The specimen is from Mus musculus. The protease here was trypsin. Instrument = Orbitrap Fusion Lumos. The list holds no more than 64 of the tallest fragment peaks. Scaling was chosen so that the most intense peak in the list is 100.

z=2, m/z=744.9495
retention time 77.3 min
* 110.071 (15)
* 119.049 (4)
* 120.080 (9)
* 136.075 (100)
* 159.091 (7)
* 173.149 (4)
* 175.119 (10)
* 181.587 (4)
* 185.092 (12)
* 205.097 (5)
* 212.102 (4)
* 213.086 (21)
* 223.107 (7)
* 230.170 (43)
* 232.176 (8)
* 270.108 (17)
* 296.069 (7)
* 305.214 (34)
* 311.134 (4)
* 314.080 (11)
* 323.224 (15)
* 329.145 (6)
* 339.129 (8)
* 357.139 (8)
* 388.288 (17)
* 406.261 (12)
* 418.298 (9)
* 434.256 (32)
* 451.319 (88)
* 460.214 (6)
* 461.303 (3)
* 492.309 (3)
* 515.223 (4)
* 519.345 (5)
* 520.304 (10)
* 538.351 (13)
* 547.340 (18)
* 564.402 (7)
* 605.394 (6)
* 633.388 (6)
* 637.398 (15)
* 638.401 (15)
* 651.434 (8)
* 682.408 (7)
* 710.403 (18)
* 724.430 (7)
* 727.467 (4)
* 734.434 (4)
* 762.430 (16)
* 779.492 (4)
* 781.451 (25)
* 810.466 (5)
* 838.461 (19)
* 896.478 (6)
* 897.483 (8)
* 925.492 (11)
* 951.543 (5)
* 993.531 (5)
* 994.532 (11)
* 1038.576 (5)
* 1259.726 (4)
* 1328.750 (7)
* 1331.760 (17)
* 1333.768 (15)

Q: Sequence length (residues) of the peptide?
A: The peptide is 7 residues long.

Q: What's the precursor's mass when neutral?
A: 1487.884 Da, the result of (m/z minus 1.00728) times 2.

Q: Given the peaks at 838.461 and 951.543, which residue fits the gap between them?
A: The residue mass of leucine or isoleucine (L/I) is 113.084, which matches the gap of 113.082.

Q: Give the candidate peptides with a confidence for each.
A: [+304.2071]-ELYQLSK[+304.2071]
Chance of being right: 0.99

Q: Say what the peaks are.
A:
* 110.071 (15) n/a
* 119.049 (4) n/a
* 120.080 (9) n/a
* 136.075 (100) imm. Y
* 159.091 (7) n/a
* 173.149 (4) n/a
* 175.119 (10) n/a
* 181.587 (4) n/a
* 185.092 (12) n/a
* 205.097 (5) n/a
* 212.102 (4) n/a
* 213.086 (21) n/a
* 223.107 (7) n/a
* 230.170 (43) n/a
* 232.176 (8) n/a
* 270.108 (17) n/a
* 296.069 (7) n/a
* 305.214 (34) cleaved tag
* 311.134 (4) n/a
* 314.080 (11) n/a
* 323.224 (15) n/a
* 329.145 (6) n/a
* 339.129 (8) n/a
* 357.139 (8) n/a
* 388.288 (17) n/a
* 406.261 (12) a(1)
* 418.298 (9) n/a
* 434.256 (32) b(1)
* 451.319 (88) y(1)
* 460.214 (6) n/a
* 461.303 (3) n/a
* 492.309 (3) n/a
* 515.223 (4) n/a
* 519.345 (5) a(2)
* 520.304 (10) n/a
* 538.351 (13) y(2)
* 547.340 (18) b(2)
* 564.402 (7) n/a
* 605.394 (6) n/a
* 633.388 (6) n/a
* 637.398 (15) n/a
* 638.401 (15) n/a
* 651.434 (8) y(3)
* 682.408 (7) a(3)
* 710.403 (18) b(3)
* 724.430 (7) n/a
* 727.467 (4) n/a
* 734.434 (4) n/a
* 762.430 (16) n/a
* 779.492 (4) y(4)
* 781.451 (25) n/a
* 810.466 (5) a(4)
* 838.461 (19) b(4)
* 896.478 (6) n/a
* 897.483 (8) n/a
* 925.492 (11) n/a
* 951.543 (5) b(5)
* 993.531 (5) n/a
* 994.532 (11) n/a
* 1038.576 (5) b(6)
* 1259.726 (4) n/a
* 1328.750 (7) n/a
* 1331.760 (17) n/a
* 1333.768 (15) n/a

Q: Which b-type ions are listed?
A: b1, b2, b3, b4, b5 and b6.

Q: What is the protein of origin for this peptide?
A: DNA ligase 3 (Lig3, P97386), residues 832 to 838.

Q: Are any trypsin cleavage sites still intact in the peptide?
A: Count: 0.

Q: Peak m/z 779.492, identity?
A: The ion observed at m/z 779.492 is y(4). It represents the last 4 residues (QLSK), charge 1+.